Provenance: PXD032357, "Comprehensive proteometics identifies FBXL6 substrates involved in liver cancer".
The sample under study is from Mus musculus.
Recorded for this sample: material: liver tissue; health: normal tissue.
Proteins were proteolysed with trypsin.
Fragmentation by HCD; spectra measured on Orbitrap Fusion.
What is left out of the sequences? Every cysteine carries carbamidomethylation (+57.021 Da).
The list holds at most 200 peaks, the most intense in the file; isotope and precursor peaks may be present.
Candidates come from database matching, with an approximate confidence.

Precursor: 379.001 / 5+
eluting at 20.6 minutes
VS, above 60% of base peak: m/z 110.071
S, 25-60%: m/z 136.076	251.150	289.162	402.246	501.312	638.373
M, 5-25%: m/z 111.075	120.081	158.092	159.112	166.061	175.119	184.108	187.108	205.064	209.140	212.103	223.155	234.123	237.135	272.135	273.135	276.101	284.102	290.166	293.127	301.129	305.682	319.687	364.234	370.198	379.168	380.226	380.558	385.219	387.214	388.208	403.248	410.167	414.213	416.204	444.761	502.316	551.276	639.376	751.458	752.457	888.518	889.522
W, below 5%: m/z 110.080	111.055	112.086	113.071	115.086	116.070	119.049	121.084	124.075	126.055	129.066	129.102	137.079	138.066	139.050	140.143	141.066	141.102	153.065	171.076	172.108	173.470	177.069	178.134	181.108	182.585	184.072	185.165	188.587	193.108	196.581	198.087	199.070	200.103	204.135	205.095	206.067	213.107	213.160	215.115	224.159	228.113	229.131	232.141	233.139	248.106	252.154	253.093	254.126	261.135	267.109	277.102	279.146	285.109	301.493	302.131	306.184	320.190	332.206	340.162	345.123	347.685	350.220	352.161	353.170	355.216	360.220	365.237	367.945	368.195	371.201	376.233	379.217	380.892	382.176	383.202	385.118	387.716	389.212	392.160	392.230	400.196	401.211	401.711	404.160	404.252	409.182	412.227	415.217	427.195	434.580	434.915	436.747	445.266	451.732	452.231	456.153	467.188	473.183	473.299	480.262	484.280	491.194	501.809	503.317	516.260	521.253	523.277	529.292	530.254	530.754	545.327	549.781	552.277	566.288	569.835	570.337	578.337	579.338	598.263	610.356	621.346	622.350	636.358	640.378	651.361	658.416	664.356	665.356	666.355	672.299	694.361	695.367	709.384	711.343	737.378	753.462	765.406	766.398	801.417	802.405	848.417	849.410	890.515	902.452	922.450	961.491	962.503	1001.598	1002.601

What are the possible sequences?
M[+15.9949]GAQSVYHLHIHVLGGR
Est. probability: 99%
Competing matches: none in contention

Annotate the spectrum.
110.071  immonium H
111.075  immonium H isotope
112.086  immonium R-NH3
129.066  int. GA
136.076  immonium Y
137.079  immonium Y isotope
141.066  b2-CH4SO
158.092  y1-NH3
159.112  int. SV-CO
172.108  int. AQ-CO
175.119  y1
177.069  a2
185.165  int. VL-CO
187.108  int. SV
200.103  int. AQ
205.064  b2
206.067  b2 isotope
209.140  int. HV-CO
212.103  b3-CH4SO
213.107  b3-CH4SO isotope
213.160  int. VL
215.115  y2-NH3
223.155  int. HL-CO
224.159  int. HL-CO isotope
232.141  y2
237.135  int. HV
248.106  a3
251.150  int. HL
252.154  int. HL isotope
272.135  y3-NH3
273.135  int. YH-CO
276.101  b3
277.102  b3 isotope
289.162  y3
290.166  y3 isotope
301.129  int. YH
302.131  int. YH isotope
319.687  y6^2
320.190  y6^2 isotope
340.162  b4-CH4SO
350.220  int. IHV
364.234  int. LHI
365.237  int. LHI isotope
376.233  y7^2
385.219  y4-NH3
388.208  int. HLH
389.212  int. HLH isotope
400.196  int. VYH
402.246  y4
403.248  y4 isotope
404.160  b4
404.252  y4 2nd isotope
414.213  int. YHL
415.217  int. YHL isotope
427.195  b5-CH4SO
434.580  y11^3
434.915  y11^3 isotope
444.761  y8^2
445.266  y8^2 isotope
473.183  b5-H2O
491.194  b5
501.312  y5
502.316  y5 isotope
503.317  y5 2nd isotope
551.276  int. YHLH
552.277  int. YHLH isotope
569.835  y10^2
570.337  y10^2 isotope
621.346  y6-NH3
622.350  y6-NH3 isotope
638.373  y6
639.376  y6 isotope
640.378  y6 2nd isotope
651.361  y11^2
751.458  y7
752.457  y7 isotope
753.462  y7 2nd isotope
888.518  y8
889.522  y8 isotope
1001.598  y9
1002.601  y9 isotope

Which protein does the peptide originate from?
Adenosine 5'-monophosphoramidase HINT2 (Hint2, Q9D0S9), residues 140 to 156.